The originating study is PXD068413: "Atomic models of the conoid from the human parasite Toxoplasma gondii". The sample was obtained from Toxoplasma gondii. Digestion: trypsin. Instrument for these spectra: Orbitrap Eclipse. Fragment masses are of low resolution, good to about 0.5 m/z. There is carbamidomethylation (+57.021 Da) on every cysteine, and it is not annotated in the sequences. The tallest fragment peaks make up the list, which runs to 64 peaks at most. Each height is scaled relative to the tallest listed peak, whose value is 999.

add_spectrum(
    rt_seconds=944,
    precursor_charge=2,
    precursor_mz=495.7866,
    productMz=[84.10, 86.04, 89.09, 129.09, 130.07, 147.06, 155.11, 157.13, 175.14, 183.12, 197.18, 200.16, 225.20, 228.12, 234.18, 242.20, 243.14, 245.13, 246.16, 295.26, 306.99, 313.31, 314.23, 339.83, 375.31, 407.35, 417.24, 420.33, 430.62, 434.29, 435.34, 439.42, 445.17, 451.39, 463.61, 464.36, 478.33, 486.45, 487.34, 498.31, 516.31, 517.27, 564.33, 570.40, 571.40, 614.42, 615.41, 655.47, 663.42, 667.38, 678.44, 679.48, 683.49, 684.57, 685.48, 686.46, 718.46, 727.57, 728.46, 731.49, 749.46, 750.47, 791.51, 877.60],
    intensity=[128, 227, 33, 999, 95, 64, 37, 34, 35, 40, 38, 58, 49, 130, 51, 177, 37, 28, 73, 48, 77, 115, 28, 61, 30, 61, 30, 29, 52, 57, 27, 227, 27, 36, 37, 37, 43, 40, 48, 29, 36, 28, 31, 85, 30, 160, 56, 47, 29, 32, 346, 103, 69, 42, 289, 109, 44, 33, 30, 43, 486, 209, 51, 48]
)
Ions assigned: y1 +K = 147.06; y2 +S = 234.18; y4 +SL = 434.29; y6 +PM[+15.9949] = 678.44; y7 +A = 749.46; y8 +K = 877.60; y8++ = 439.42; b2 +LK = 242.20; b3 +A = 313.31; y1-H2O = 129.09; y4-NH3 = 417.24; y5-NH3 = 564.33; y7-H2O = 731.49; b2-NH3 = 225.20; b3-H2O = 295.26; y6 iso1 = 679.48; y7 iso1 = 750.47
Leading candidate: LKAPM[+15.9949]SLSK
P(correct): 99%
PTMs: oxidation on M5
Monoisotopic mass: 989.5580 Da
Explained intensity: 52%
Backbone bonds with an ion: 6 of 8
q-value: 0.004
Measured neutral mass: 989.559 Da